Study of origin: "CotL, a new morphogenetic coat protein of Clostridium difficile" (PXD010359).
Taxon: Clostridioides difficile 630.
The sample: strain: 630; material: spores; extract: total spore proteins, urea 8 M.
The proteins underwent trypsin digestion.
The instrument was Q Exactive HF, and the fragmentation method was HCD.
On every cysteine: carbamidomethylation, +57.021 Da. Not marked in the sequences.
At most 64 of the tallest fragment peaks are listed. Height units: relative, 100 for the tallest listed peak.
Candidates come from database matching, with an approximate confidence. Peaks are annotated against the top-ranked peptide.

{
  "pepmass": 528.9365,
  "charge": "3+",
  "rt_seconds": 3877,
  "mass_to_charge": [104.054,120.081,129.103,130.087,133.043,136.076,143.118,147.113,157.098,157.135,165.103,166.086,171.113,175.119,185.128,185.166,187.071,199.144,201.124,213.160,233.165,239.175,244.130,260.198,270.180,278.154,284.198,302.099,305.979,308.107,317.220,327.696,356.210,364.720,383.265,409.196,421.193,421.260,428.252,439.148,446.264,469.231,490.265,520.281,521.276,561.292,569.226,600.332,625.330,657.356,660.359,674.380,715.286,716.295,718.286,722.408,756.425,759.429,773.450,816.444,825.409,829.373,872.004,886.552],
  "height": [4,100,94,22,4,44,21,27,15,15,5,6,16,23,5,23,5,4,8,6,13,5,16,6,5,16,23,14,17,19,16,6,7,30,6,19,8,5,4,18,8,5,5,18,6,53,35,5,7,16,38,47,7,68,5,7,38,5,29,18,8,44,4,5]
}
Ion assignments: 147.113 is y1 +K; 278.154 is y2 +M; 409.196 is y3 +M; 569.226 is y4 +C; 716.295 is y5 +F; 829.373 is y6 +I; 129.103 is b2 2+ +KK; 600.332 is b5 +DID; 657.356 is b6 +G; 756.425 is b7 +V; 130.087 is y1-NH3; 157.098 is int(GV); 185.166 is int(VI-CO); 213.160 is int(VI); 270.180 is int(GVI); 308.107 is int(FC); 421.193 is int(IFC); 439.148 is int(FCM); 104.054 is Imm-M; 120.081 is Imm-F; 133.043 is Imm-C(cam)
Proposed sequence: KKDIDGVIFCMMK
Confidence: 0.99
Mods: only the fixed ones | Precursor mass error: +0.2 ppm | Intensity explained: 50% | Protein match: (R)-2-hydroxyisocaproyl-CoA dehydratase beta subunit (hadC, Q5U923) | Residues: 311-323 | Species: Clostridioides difficile | Measured neutral mass: 1583.788 Da | Residues whose order the peaks leave open: D3-D5
Likely interfering peptide: KDIYFTGVVDEGLK [z=3] - 244.130 is b2; 260.198 is y2; 317.220 is y3; 446.264 is y4; 520.281 is b4; 561.292 is y5; 660.359 is y6; 759.429 is y7; 816.444 is y8